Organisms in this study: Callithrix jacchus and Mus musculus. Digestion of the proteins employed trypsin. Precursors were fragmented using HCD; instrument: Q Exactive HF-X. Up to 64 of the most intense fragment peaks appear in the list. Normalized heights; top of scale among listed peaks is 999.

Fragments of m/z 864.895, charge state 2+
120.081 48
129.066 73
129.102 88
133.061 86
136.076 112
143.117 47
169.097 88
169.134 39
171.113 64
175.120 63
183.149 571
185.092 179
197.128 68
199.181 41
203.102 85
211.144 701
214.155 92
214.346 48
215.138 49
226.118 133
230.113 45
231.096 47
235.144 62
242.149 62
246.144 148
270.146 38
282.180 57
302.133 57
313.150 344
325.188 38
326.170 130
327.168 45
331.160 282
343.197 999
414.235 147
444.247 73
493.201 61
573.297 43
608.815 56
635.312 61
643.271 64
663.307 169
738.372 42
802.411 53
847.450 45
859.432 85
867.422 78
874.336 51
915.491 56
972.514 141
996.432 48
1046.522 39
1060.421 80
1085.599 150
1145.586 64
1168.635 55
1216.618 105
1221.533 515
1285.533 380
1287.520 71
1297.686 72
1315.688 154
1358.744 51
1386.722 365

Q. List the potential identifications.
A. TTQIPQWC[+58.0055]VEYM[+15.9949]R [90%]

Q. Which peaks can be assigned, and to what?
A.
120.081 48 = none
129.066 73 = none
129.102 88 = none
133.061 86 = none
136.076 112 = immonium Y
143.117 47 = none
169.097 88 = none
169.134 39 = none
171.113 64 = none
175.120 63 = y1
183.149 571 = none
185.092 179 = b2-H2O
197.128 68 = none
199.181 41 = none
203.102 85 = b2
211.144 701 = none
214.155 92 = none
214.346 48 = none
215.138 49 = none
226.118 133 = none
230.113 45 = none
231.096 47 = none
235.144 62 = none
242.149 62 = none
246.144 148 = none
270.146 38 = none
282.180 57 = none
302.133 57 = none
313.150 344 = b3-H2O
325.188 38 = internal TQI-H2O
326.170 130 = none
327.168 45 = none
331.160 282 = b3
343.197 999 = internal TQI
414.235 147 = none
444.247 73 = b4
493.201 61 = none
573.297 43 = none
608.815 56 = none
635.312 61 = none
643.271 64 = y9++
663.307 169 = none
738.372 42 = none
802.411 53 = none
847.450 45 = none
859.432 85 = none
867.422 78 = none
874.336 51 = y6
915.491 56 = none
972.514 141 = none
996.432 48 = none
1046.522 39 = none
1060.421 80 = y7
1085.599 150 = none
1145.586 64 = none
1168.635 55 = none
1216.618 105 = none
1221.533 515 = y9-CH4SO
1285.533 380 = y9
1287.520 71 = none
1297.686 72 = none
1315.688 154 = none
1358.744 51 = none
1386.722 365 = none

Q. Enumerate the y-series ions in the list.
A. y1, y6, y7 and y9.

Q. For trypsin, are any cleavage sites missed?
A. None were missed.

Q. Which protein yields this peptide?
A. ATP-dependent RNA helicase DHX15 (Dhx15, O35286, Mus musculus), residues 167 to 179 (other genes whose proteins hold it: 1).

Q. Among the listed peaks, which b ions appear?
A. b2, b3 and b4.